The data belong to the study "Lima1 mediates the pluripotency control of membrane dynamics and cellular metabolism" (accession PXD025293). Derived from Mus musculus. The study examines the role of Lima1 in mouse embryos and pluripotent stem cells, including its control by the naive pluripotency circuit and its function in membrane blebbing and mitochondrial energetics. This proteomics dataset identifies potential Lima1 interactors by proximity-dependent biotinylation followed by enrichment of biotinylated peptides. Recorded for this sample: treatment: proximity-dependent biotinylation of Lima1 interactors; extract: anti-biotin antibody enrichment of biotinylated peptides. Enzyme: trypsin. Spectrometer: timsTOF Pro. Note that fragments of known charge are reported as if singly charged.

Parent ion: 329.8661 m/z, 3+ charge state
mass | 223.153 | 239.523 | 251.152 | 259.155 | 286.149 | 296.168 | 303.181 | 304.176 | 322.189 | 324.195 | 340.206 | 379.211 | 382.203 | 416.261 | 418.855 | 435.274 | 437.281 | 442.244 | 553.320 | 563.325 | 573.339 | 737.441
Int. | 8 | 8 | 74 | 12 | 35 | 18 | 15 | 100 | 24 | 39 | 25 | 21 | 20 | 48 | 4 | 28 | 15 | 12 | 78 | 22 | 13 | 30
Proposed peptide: HLAIHLQR (prob. 99%)
PTMs: none; Elemental formula: C44H74N16O10; Monoisotopic mass: 986.5774 Da; Precursor error: -0.9 ppm; Intensity explained: 77%; Bond coverage: 5 of 7; Measured neutral mass: 986.576 Da; Residues the ladder does not order: H1-L2, Q7-R8
Labelled peaks:
| m/z | ion |
|---|---|
| 303.18 | y2 |
| 416.26 | y3 |
| 553.32 | y4 |
| 737.44 | y6 |
| 251.15 | b2 |
| 322.19 | b3 |
| 435.27 | b4 |
| 286.15 | y2-NH3 |
| 304.18 | b3-H2O |
| 223.15 | a2 |
| 324.20 | parent-NH3(3+) |
| 379.21 | int HLQ |